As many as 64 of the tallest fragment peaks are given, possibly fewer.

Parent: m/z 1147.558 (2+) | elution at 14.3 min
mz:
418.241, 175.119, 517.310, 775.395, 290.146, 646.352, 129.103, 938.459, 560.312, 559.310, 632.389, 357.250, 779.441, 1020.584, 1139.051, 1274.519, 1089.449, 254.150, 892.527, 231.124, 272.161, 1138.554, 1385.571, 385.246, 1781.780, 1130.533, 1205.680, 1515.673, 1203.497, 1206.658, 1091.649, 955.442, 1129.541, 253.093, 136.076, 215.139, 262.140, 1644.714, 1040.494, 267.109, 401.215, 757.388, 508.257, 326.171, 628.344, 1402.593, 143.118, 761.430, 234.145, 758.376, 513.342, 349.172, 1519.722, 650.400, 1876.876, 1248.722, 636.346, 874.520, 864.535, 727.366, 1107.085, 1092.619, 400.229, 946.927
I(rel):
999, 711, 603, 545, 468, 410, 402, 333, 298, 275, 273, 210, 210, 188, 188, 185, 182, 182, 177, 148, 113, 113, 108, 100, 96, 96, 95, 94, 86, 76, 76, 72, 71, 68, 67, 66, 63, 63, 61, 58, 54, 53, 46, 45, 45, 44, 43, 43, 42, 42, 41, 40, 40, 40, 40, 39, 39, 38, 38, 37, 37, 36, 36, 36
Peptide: LTGIKHELQANC(+47.98)YEEVKDR - 90%
Modified residues: trioxidation on C12
Calculated mass: 2293.1009 Da
Explained intensity: 77%
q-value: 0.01
Observed mass: 2293.101 Da
Stretches of unproven order: L1-T2
Interpreted peaks: 136.08 Y immonium, 175.12 y1+, 215.14 b2+, 254.15 b3-H2O+, 267.11 HE internal, 272.16 b3+, 290.15 y2+, 357.25 a4+, 385.25 b4+, 400.23 y3-H2O+, 401.22 y3-NH3+, 418.24 y3+, 513.34 b5+, 517.31 y4+, 628.34 y5-H2O+, 632.39 b6-H2O+, 646.35 y5+, 650.40 b6+, 757.39 y6-H2O+, 758.38 y6-NH3+, 761.43 b7-H2O+, 775.40 y6+, 779.44 b7+, 864.54 a8+, 874.52 b8-H2O+, 892.53 b8+, 938.46 y7+, 946.93 y15-NH3++, 955.44 y15++, 1020.58 b9+, 1040.49 y17++, 1089.45 y8+, 1138.55 prec-H2O++, 1139.05 prec-NH3++, 1203.50 y9+, 1385.57 y11-NH3+, 1402.59 y11+, 1515.67 y12+, 1519.72 b13+, 1644.71 y13+, 1781.78 y14+, 1876.88 b16+

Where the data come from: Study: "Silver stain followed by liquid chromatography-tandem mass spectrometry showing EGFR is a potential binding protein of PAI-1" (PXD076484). Derived from Homo sapiens. Anti-Flag affinity gel immunoprecipitation from Panc-1 lysates, Flag-peptide elution, gel electrophoresis with silver stain, LC-MS/MS on Q Exactive Plus. Conditions of this sample: strain: Panc-1; material: pancreatic ductal adenocarcinoma cells; treatment: pull-down with bait Flag-PAI-1; extract: anti-Flag immunoprecipitate. Cleaved with trypsin. Instrument and fragmentation method: Q Exactive Plus, HCD.